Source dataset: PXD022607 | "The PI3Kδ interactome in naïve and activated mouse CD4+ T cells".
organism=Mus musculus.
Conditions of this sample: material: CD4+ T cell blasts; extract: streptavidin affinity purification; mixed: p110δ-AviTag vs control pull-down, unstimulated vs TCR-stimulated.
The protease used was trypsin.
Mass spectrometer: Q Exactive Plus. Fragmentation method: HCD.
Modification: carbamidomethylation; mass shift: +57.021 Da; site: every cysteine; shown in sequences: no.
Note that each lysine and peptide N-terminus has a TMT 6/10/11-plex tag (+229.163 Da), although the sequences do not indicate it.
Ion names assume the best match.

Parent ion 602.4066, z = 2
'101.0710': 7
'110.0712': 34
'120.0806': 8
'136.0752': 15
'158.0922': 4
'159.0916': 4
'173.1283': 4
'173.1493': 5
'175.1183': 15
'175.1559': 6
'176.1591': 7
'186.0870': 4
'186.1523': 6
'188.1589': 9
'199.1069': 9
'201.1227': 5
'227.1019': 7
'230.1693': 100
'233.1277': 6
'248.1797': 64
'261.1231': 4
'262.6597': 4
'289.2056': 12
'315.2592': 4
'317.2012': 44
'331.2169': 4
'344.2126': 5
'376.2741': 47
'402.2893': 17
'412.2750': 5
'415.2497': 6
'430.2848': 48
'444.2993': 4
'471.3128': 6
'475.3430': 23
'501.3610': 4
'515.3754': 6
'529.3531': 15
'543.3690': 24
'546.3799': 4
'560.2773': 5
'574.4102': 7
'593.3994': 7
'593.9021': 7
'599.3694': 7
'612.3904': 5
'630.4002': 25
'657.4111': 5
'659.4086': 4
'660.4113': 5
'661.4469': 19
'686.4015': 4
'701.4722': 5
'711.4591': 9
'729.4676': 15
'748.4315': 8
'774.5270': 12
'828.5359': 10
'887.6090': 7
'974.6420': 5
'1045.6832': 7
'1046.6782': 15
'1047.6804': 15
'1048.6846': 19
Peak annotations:
ion	m/z
y1	376.2741
y2	475.3430
y3	574.4102
y4	661.4469
y5	774.5270
y6	887.6090
b1	317.2012
b2	430.2848
b3	543.3690
b4	630.4002
b5	729.4676
b6	828.5359
b2-18	412.2750
b4-18	612.3904
b5-18	711.4591
a1	289.2056
a2	402.2893
a3	515.3754
a5	701.4722
precursor-18(2+)	593.3994
LS-28 internal	173.1283
LS internal	201.1227
cleaved tag	230.1693
precursor-18(2+) M+1	593.9021
First choice: SLLSVVK, 99%
Elemental formula: C50[13C]8H104N10[15N]2O14
Calculated mass: 1202.8004 Da
Precursor mass error: -1.5 ppm
Matched intensity: 55%
Bonds covered: 6 of 6
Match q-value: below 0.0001
Protein match: Interferon gamma receptor 1 (Ifngr1, P15261)
Protein positions: 293-299
Species: Mus musculus
Observed mass: 1202.799 Da